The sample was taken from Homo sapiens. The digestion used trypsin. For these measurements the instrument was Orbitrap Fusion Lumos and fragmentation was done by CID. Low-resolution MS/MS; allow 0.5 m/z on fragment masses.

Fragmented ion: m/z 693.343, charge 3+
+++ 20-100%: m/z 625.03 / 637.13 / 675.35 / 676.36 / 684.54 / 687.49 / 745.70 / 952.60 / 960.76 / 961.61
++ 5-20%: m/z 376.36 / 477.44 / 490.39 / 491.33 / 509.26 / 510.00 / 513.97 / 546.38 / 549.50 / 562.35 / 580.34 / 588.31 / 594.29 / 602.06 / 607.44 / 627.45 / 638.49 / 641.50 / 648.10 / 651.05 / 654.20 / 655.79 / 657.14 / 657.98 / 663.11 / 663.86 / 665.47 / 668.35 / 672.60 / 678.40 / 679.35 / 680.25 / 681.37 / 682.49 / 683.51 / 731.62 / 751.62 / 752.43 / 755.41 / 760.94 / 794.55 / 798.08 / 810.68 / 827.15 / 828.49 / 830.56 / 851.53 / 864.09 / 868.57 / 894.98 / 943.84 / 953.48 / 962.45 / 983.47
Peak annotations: none made
Best match: unidentified